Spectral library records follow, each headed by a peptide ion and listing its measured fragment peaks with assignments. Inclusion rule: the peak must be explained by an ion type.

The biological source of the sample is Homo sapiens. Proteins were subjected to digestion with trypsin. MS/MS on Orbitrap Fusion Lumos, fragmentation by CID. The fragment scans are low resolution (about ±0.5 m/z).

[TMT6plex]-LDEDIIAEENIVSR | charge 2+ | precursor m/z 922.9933
458.19[47] b2
588.28[37] y5
702.31[99] b4
717.38[26] y6
815.42[40] b5
914.03[35] p-H2O²⁺
999.64[29] b7
1143.73[100] y10
1258.73[38] y11
1371.75[19] b10
1387.71[67] y12
1502.69[29] y13
Confidence: 0.99

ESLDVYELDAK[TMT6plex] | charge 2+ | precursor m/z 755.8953
312.15[3] b3-H2O
376.28[23] y1
427.20[13] b4-H2O
445.14[6] b4
447.27[34] y2
516.22[6] a5
526.21[23] b5-H2O
544.23[16] b5
562.28[62] y3
563.19[8] y3+i
647.82[5] y9²⁺
675.51[47] y4
689.25[17] b6-H2O
690.20[3] b6-H2O+i
707.31[12] b6
746.95[7] p-H2O²⁺
804.56[53] y5
818.34[14] b7-H2O
836.46[15] b7
931.48[15] b8-H2O
949.46[19] b8
967.66[100] y6
1046.51[3] b9-H2O
1064.52[13] b9
1066.69[12] y7
1117.58[6] b10-H2O
1135.42[9] b10
1136.46[3] b10+i
Confidence: 0.99